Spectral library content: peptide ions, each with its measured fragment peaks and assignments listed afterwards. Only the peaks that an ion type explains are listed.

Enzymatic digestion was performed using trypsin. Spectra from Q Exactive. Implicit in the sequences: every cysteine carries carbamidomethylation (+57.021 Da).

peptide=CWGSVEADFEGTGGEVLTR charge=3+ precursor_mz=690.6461
1. 731.406   100 y7
2. 674.383   19 y6
3. 617.363   5 y5
4. 488.318   34 y4
5. 404.140   47 b3
6. 389.254   21 y3
7. 347.118   13 b2
8. 319.123   35 a2
9. 276.166   10 y2
10. 259.140   6 y2-NH3
11. 215.139   6 int LT
12. 175.119   18 y1
13. 159.092   13 W immonium
ID confidence: very strong

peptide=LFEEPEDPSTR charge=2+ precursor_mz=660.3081
1. 1059.464   5 y9
2. 930.424   4 y8
3. 801.374   57 y7
4. 704.320   3 y6
5. 575.278   4 y5
6. 460.251   100 y4
7. 390.201   3 b3
8. 342.130   7 int PED
9. 277.118   8 int FE
10. 261.159   12 b2
11. 259.090   5 int EE
12. 241.082   6 int EE-H2O
13. 233.165   33 a2
14. 231.097   3 int EE-CO
15. 213.087   3 int DP
16. 175.119   8 y1
ID confidence: very strong

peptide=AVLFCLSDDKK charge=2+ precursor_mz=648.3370
1. 1125.563   24 y9
2. 1012.476   100 y8
3. 865.409   90 y7
4. 705.368   48 y6
5. 687.366   6 y6-H2O
6. 592.291   37 y5
7. 554.275   5 y9-H2O 2+
8. 505.261   10 y4
9. 421.190   24 int LFC
10. 390.233   21 y3
11. 308.105   16 int FC
12. 284.195   24 b3
13. 275.208   44 y2
14. 274.120   14 int CL
15. 261.158   6 int LF
16. 246.127   20 int CL-CO
17. 244.128   5 int DK
18. 233.165   33 int LF-CO
19. 201.123   5 int LS
20. 183.113   5 int LS-H2O
21. 173.129   5 int LS-CO
22. 171.113   62 b2
ID confidence: strong
Other candidates: AVIFCLSDDKK, very weak

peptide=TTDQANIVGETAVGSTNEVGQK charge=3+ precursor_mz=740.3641
1. 1018.518   27 y10
2. 919.447   100 y9
3. 902.430   11 y9-NH3
4. 901.438   10 y9-H2O
5. 862.418   25 y8
6. 843.414   14 b8
7. 826.401   7 b8-NH3
8. 775.391   9 y7
9. 744.354   28 b7
10. 727.323   15 b7-NH3
11. 674.345   11 y6
12. 631.266   10 b6
13. 614.245   6 b6-NH3
14. 613.256   8 b6-H2O
15. 560.301   6 y5
16. 431.261   18 y4
17. 332.192   29 y3
18. 258.144   6 y2-NH3
19. 244.092   11 int DQ
20. 203.102   7 b2
21. 187.071   10 int GE
22. 175.107   6 a2
23. 157.097   7 int VG
ID confidence: very strong